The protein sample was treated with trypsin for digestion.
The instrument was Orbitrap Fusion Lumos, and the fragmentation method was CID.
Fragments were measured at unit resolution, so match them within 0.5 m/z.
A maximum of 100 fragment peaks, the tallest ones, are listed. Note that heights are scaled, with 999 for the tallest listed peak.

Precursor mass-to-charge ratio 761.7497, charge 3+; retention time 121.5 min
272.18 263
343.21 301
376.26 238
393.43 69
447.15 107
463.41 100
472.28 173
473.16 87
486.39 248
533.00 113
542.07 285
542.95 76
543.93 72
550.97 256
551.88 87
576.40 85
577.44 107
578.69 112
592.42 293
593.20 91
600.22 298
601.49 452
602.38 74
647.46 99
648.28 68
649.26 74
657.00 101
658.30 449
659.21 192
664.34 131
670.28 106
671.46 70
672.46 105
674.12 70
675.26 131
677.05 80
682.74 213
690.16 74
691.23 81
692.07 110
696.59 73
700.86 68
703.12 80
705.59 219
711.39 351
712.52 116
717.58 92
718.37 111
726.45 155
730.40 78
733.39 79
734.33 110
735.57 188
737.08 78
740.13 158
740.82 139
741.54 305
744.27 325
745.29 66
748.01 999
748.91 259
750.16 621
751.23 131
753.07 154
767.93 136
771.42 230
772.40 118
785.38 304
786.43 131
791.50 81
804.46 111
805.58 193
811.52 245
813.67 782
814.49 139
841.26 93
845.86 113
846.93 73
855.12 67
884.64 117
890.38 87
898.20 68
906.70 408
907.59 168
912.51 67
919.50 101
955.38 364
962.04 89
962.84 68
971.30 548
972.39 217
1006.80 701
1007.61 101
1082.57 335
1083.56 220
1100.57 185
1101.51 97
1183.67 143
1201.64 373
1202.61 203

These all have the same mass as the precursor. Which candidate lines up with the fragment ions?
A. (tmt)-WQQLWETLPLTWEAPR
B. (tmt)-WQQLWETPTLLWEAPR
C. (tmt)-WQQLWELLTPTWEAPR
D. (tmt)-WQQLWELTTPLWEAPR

Answer: B
Tally of matched b and y ions: 16 for A, 18 for B, 13 for C and 14 for D.

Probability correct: 0.99
Labelled peaks:
y2	272.18
y3	343.21
y4	472.28
y5	658.30
y6	771.42
y9	1082.57
y9^2	542.07
y10^2	592.42
y11^2	657.00
y12^2	750.16
b4	785.38
b6	1100.57
b7	1201.64
b9^2	700.86
b11^2	813.67
b12^2	906.70
b13^2	971.30
b14^2	1006.80
b10-H2O^2	748.01
b11-H2O^2	804.46
y10 or b7-H2O	1183.67
y5 M+1	659.21
y6 M+1	772.40
b4 M+1	786.43
b6 M+1	1101.51
b7 M+1	1202.61